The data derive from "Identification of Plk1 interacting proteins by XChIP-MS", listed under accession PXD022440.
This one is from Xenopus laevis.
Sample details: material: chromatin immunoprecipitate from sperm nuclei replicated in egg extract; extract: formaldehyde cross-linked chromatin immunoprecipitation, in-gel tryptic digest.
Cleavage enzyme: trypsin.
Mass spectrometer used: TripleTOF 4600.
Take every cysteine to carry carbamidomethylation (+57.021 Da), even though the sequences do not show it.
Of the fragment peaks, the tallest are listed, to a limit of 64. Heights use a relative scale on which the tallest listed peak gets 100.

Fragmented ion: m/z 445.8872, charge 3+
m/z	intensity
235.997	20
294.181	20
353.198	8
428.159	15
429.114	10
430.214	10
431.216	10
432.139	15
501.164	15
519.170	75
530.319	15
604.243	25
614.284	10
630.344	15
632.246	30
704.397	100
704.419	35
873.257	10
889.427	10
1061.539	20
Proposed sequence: M[+15.9949]HM[+15.9949]SLPEIAFK
Reliability: 90%
PTMs: oxidation on M1 and oxidation on M3 | Formula: C59H94N14O17S2 | Theoretical neutral mass: 1334.6363 Da | Share of listed intensity explained: 55% | Bond coverage: 4 of 10 | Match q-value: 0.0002 | Source protein: Lamin-B3 (lmnb3.L, P10999) | Taxon: Xenopus laevis | Precursor neutral mass: 1334.640 Da
Peaks accounted for:
235.997	20	unknown
294.181	20	y2
353.198	8	unknown
428.159	15	unknown
429.114	10	unknown
430.214	10	unknown
431.216	10	unknown
432.139	15	b3
501.164	15	b4-H2O
519.170	75	b4
530.319	15	unknown
604.243	25	unknown
614.284	10	unknown
630.344	15	unknown
632.246	30	b5
704.397	100	y6
704.419	35	unknown
873.257	10	unknown
889.427	10	unknown
1061.539	20	unknown